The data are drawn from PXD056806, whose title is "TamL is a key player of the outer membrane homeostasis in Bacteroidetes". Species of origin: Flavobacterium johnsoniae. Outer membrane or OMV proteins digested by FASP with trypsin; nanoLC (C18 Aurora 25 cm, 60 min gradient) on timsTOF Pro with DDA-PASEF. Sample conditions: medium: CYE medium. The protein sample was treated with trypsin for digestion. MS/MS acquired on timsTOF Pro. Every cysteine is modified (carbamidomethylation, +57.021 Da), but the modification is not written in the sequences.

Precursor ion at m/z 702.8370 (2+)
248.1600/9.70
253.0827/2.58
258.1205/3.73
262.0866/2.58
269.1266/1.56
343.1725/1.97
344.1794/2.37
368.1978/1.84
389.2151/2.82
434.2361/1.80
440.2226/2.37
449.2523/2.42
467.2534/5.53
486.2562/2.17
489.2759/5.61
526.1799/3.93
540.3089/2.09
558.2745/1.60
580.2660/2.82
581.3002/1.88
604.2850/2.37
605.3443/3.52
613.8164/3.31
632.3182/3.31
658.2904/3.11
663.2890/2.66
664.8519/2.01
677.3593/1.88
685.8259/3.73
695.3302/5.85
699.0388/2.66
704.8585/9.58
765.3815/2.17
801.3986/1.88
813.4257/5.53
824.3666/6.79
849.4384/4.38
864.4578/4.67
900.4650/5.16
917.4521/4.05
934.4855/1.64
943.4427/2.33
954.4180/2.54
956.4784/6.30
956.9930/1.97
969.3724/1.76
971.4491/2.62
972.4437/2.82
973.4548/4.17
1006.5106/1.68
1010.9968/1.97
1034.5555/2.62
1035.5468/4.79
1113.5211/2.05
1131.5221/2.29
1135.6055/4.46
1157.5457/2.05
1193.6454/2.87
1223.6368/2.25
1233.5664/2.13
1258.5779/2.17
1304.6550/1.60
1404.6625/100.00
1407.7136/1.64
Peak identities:
- y2, 248.16
- y3, 434.24
- y4, 581.30
- y6, 801.40
- b3, 343.17
- b5, 604.29
- b7, 824.37
- b8, 971.45
- b10, 1258.58
- y9-H2O^2, 580.27
- b8-NH3, 954.42
- a8, 943.44
- precursor, 1404.66
Best candidate: RADFNYGFWTK
Chance of being right: 90%
Not ruled out: none
PTMs: none | Monoisotopic mass: 1403.6622 Da | Precursor mass error: -2.0 ppm | Bond coverage: 6 of 10 | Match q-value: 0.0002 | Source protein: Alpha/beta hydrolase fold protein (Fjoh_3736, A5FDH2) | Location: 165-175 | Organism: Flavobacterium johnsoniae | Precursor neutral mass: 1403.659 Da | Order not shown by the fragments: R1-D3, F4-N5, Y6-G7